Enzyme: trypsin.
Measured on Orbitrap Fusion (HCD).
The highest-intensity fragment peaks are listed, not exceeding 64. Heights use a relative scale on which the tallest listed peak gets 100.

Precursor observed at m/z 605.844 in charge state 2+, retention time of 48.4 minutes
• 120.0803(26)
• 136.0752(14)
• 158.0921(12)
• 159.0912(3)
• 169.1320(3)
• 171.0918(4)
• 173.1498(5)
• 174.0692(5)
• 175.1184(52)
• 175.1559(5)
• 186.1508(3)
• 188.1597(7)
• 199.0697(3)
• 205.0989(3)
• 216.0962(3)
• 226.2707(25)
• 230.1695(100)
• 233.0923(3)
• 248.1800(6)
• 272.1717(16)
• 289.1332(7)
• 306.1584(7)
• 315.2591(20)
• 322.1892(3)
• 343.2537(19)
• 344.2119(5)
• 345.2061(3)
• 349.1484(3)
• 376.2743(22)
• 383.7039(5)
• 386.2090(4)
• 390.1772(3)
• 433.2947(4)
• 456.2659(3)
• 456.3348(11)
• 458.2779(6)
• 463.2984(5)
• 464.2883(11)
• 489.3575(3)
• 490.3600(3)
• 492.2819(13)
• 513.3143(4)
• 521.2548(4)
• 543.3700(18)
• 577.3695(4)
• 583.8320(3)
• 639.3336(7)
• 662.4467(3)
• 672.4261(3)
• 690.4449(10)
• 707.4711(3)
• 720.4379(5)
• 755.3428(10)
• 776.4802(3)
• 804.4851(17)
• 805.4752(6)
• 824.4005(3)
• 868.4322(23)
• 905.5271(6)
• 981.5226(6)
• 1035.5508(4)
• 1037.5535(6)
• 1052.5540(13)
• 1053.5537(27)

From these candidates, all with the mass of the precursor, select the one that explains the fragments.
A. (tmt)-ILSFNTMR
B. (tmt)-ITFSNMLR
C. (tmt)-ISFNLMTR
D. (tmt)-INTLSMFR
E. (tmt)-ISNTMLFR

A, namely (tmt)-ILSFNTMR. Matched b and y ions: 11 for A, 3 for B, 4 for C, 4 for D and 4 for E.

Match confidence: near certain
Assignments: 120.0803: imm(F), 158.0921: y1-NH3, 175.1184: y1, 230.1695: cleaved tag, 289.1332: y2-NH3, 306.1584: y2, 315.2591: a1, 343.2537: b1, 349.1484: SFN internal, 390.1772: y3-NH3, 456.3348: b2, 521.2548: y4, 543.3700: b3, 662.4467: a4, 672.4261: b4-H2O, 690.4449: b4, 755.3428: y6, 776.4802: a5, 804.4851: b5, 868.4322: y7, 905.5271: b6